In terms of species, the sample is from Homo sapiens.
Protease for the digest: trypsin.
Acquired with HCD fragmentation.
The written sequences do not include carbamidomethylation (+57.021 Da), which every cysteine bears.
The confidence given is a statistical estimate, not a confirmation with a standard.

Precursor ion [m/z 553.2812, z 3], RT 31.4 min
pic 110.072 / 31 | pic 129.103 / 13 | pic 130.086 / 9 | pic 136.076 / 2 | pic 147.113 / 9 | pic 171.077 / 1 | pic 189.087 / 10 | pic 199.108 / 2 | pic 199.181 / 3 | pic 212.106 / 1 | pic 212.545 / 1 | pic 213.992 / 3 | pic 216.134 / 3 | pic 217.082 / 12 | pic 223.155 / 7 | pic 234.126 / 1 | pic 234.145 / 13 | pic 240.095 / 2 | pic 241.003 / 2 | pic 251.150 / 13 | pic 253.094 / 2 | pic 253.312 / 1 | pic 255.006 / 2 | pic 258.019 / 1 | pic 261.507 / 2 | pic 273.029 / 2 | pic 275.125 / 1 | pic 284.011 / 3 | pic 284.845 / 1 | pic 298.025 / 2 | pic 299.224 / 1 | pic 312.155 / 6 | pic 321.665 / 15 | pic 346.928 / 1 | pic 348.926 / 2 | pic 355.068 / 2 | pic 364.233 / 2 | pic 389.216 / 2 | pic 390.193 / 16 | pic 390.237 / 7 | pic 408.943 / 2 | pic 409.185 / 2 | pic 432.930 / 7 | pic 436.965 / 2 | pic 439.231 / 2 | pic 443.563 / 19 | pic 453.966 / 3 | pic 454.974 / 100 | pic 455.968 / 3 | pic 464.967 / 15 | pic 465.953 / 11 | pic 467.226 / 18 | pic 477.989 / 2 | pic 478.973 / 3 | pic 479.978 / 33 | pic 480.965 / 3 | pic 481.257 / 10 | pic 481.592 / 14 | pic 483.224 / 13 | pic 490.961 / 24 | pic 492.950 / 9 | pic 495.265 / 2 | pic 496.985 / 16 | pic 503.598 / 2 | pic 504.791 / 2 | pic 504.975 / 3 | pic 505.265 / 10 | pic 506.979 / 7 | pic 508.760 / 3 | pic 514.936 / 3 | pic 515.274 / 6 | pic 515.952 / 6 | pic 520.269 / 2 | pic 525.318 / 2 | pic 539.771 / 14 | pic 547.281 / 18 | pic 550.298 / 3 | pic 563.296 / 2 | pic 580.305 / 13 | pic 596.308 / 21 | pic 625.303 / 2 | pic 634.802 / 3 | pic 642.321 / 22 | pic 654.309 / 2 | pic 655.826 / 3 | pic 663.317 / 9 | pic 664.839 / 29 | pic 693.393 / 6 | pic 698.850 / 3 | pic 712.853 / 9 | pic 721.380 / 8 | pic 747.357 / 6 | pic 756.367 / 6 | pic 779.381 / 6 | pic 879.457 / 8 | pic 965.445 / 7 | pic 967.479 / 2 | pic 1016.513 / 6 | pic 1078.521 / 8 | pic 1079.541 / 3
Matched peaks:
  110.07 imm H
  129.10 y1-H2O
  130.09 y1-NH3
  147.11 y1
  189.09 a2
  216.13 y2-H2O
  217.08 b2
  223.16 internal LH-CO
  234.15 y2
  251.15 internal LH
  253.09 internal HD
  275.13 internal HH
  312.16 b3-H2O
  321.67 y6 2+
  364.23 internal LHL
  390.19 y7 2+
  390.24 y4
  409.19 internal HDGV
  439.23 a4
  443.56 y12 3+
  467.23 b4
  481.26 y13 3+
  481.59 y13 3+ isotope
  483.22 y9 2+
  505.27 y5
  508.76 b9 2+
  514.94 y14 3+
  539.77 y10 2+
  547.28 prec-H2O 3+
  580.31 b5
  596.31 y11 2+
  625.30 y6-NH3
  634.80 b11 2+
  642.32 y6
  654.31 b12-H2O 2+
  655.83 y12-H2O 2+
  663.32 b12 2+
  664.84 y12 2+
  693.39 b6
  712.85 b13 2+
  721.38 y13 2+
  747.36 b14-H2O 2+
  756.37 b14 2+
  779.38 y7
  879.46 b8
  965.45 y9
  1016.51 b9
  1078.52 y10
Peptide matches:
1. DTLHLIGEHHDGVSK 0.99
PTMs: none
Molecular formula: C71H112N22O24
Precursor mass error: -0.1 ppm
Matched intensity: 59%
Observed mass: 1656.822 Da